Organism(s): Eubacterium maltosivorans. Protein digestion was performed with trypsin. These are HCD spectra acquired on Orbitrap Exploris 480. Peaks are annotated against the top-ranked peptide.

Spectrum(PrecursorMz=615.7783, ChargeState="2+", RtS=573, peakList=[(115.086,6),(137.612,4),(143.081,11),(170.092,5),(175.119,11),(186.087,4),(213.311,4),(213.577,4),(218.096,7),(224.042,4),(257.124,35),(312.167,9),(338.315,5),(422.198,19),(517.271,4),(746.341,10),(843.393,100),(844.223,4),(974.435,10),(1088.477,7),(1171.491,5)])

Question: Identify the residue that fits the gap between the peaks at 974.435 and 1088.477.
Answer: The gap amounts to 114.042; the matching residue is asparagine (N) at residue mass 114.043.

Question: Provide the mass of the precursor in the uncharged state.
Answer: Evaluating 2 × (m/z − 1.00728) gives 1229.542 Da.

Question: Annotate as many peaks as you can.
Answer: y1 +R = 175.119, y4 +NID = 517.271, y6 +ND = 746.341, y7 +P = 843.393, y7 2+ = 422.198, y8 +M = 974.435, y9 +N = 1088.477, b2 +AA = 143.081, b3 +N = 257.124, a2 = 115.086, int AN = 186.087

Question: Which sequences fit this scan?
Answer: AANMPNDNIDR
Confidence: very high, 99%

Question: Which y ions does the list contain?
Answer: y1, y4, y6, y7, y8 and y9.

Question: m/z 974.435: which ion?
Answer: m/z 974.435 = y8; the last 8 residues (MPNDNIDR), charge 1+.